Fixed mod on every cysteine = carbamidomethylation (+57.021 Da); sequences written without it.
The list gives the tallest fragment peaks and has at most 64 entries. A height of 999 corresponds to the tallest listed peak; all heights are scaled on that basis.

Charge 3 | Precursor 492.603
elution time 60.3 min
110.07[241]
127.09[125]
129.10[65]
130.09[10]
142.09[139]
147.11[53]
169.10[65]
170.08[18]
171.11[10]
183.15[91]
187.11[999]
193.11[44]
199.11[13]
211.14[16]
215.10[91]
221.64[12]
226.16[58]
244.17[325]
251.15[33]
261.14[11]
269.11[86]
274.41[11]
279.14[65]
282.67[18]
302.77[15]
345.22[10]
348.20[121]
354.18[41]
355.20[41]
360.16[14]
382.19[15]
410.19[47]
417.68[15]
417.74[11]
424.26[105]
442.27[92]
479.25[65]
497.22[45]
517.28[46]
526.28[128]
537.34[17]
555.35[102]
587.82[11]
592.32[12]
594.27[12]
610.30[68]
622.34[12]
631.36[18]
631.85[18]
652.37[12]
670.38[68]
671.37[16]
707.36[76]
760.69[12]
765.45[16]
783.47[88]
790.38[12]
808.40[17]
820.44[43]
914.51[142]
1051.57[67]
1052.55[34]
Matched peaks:
147.11  y1 +K
244.17  y2 +P
345.22  y3 +T
442.27  y4 +P
221.64  y4(2+)
555.35  y5 +L
670.38  y6 +D
783.47  y7 +I
914.51  y8 +M
1051.57  y9 +H
526.28  y9(2+)
631.36  y11(2+) +PI
215.10  b2 +DV
129.10  y1-H2O
130.09  y1-NH3
226.16  y2-H2O
424.26  y4-H2O
537.34  y5-H2O
652.37  y6-H2O
765.45  y7-H2O
517.28  y9-H2O(2+)
622.34  y11-H2O(2+)
187.11  a2
171.11  int PT-CO
183.15  int PI-CO
199.11  int PT
211.14  int PI
251.15  int IH
269.11  int HM
348.20  int PIH
360.16  int MID
382.19  int IHM
497.22  int HMID
707.36  int PIHMID
110.07  immonium H
631.85  y11(2+) M+1
Call: DVPIHMIDLPTPK [99%]
PTMs: none
Chemical formula: C67H110N16O19S
Monoisotopic mass: 1474.7854 Da
Backbone bonds with an ion: 10 of 12
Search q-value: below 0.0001
Source protein: PDZ and LIM domain protein Zasp (Zasp52, A1ZA47)
Location: 1013-1025
Organism: Drosophila melanogaster
Measured neutral mass: 1474.787 Da

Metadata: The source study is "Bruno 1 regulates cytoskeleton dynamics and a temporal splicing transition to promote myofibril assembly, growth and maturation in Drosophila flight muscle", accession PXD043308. Source species: Drosophila melanogaster. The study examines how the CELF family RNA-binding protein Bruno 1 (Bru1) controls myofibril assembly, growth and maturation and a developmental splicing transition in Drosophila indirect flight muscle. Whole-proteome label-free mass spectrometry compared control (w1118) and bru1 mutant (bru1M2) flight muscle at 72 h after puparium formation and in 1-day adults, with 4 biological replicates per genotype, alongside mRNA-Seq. The sample: material: flight muscle. Enzymatic digestion was performed using trypsin. MS instrument: Q Exactive HF | fragmentation: HCD.